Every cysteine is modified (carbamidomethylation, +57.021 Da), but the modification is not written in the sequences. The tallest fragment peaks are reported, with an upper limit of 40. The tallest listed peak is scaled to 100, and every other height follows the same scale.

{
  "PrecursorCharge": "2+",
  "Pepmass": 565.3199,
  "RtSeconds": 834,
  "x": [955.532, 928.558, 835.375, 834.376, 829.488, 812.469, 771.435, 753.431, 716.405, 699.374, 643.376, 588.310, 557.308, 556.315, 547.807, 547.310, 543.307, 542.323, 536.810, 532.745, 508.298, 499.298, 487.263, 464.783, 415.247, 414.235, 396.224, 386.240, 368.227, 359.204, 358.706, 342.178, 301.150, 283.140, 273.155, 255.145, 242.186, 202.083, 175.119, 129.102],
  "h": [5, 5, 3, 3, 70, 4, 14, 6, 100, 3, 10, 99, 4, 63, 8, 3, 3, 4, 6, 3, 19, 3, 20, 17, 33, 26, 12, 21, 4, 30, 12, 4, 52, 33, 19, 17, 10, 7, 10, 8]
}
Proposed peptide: GGSVIKTQPSR
Confidence: 99%
Molecular formula: C47H84N16O16
Calculated monoisotopic mass: 1128.6251 Da
Precursor mass error: +0.1 ppm
Backbone bonds with an ion: 9 of 10
Measured neutral mass: 1128.625 Da
Annotation: 175.119 y1, 202.083 b3, 242.186 internal-IK, 273.155 a4, 283.140 b4-H2O, 301.150 b4, 342.178 y3-NH3, 358.706 y6(2+), 359.204 y3, 386.240 a5, 396.224 b5-H2O, 414.235 b5, 415.247 y7(2+), 464.783 y8(2+), 487.263 y4, 499.298 y9-H2O(2+), 508.298 y9(2+), 536.810 y10(2+), 556.315 parent-H2O(2+), 588.310 y5, 643.376 b7, 699.374 y6-NH3, 716.405 y6, 753.431 b8-H2O, 771.435 b8, 812.469 y7-NH3, 829.488 y7, 928.558 y8

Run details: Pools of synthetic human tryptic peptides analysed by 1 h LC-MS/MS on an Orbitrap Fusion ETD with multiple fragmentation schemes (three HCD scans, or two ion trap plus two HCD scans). Sample conditions: run type: standard. Fragmentation was carried out by HCD. These are synthetic peptides, not a digest.